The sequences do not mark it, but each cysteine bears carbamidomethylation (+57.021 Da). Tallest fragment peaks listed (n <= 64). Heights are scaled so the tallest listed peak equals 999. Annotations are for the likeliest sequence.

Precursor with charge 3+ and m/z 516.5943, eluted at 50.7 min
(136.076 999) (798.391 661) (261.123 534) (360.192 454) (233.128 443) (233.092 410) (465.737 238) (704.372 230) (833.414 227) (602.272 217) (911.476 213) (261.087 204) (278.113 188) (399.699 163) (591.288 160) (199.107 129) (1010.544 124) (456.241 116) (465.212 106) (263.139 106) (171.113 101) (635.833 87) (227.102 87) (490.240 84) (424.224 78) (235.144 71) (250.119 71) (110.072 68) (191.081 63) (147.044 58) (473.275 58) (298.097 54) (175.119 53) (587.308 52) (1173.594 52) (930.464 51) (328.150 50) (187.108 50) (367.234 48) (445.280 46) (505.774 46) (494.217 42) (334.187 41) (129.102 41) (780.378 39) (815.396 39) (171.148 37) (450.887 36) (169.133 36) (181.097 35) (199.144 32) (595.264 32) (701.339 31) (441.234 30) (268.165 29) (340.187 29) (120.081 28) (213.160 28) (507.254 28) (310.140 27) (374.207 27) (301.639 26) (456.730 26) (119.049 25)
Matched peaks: y4 = 465.212; y5 +H = 602.272; y5^2+ = 301.639; y6 +V = 701.339; y7 +P = 798.391; y7^2+ = 399.699; y8 +L = 911.476; y8^2+ = 456.241; y9 +V = 1010.544; y9^2+ = 505.774; y10^2+ +Y = 587.308; y11^2+ +P = 635.833; y11^3+ = 424.224; b2 +YN = 278.113; y1-H2O = 129.102; y2-NH3 = 187.108; y7-H2O = 780.378; b2-NH3 = 261.087; a2 = 250.119; VL internal = 213.160; PY-CO internal = 233.128; YV-CO internal = 235.144; PY internal = 261.123; YV internal = 263.139; HC internal = 298.097; PVH internal = 334.187; PYV internal = 360.192; PYVL internal = 473.275; PVHC internal = 494.217; PVHCT internal = 595.264; imm(H) = 110.072; imm(Y) = 136.076
Call: YNPYVLPVHCTGK
How sure: 0.99
Formula: C71H106N18O19S | Precursor mass error: +0.5 ppm | Intensity explained: 68% | Cleavages seen: 8 of 12
Looks chimeric with: TPELTWER, 2+, precursor 516.26. Ions: y1 = 175.119; b2 = 199.107; b3 = 328.150; b4 = 441.234; y3 = 490.240; y4 = 591.288; y5 = 704.372; y6 = 833.414; y7 = 930.464

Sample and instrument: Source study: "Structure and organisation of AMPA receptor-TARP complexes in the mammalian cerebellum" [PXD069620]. Sample: Sus scrofa domesticus. The sample: material: cerebellar synaptosome AMPA receptor complexes; treatment: GluA4 nanobody (Nb74) pull-down. Digested with trypsin. These are HCD spectra acquired on Q Exactive Plus.